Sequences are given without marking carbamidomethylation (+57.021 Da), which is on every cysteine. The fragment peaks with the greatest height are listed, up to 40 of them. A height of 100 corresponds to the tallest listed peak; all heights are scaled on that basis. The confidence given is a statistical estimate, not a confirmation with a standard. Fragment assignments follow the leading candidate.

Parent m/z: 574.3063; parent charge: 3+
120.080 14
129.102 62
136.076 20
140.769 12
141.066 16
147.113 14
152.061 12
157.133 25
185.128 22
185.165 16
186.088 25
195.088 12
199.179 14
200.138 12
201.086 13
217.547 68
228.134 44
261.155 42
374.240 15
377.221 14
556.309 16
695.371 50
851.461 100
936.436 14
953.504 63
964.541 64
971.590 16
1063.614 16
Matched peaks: 120.080 = F immonium; 129.102 = y1-H2O; 147.113 = y1; 186.088 = b2; 695.371 = y6; 851.461 = y8; 964.541 = y9; 1063.614 = y10
First choice: ANLNNMVIGVSEGFKK, probability 0.90
Chemical formula: C75H125N21O23S | Calculated monoisotopic mass: 1719.8978 Da | Precursor error: -0.4 ppm | Intensity explained: 43% | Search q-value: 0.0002 | Taxon: Streptococcus mutans | Measured neutral mass: 1719.897 Da | Order not fixed by the main ion series: A1-N2, L3-M6, G9-V10, S11-K15

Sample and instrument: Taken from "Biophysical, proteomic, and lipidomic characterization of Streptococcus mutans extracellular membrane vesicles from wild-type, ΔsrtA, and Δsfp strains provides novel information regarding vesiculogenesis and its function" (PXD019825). Organism of origin: Streptococcus mutans serotype C. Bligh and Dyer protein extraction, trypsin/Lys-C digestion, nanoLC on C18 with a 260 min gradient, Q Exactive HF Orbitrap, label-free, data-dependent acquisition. The digest was prepared with trypsin. Spectra were acquired on Q Exactive HF.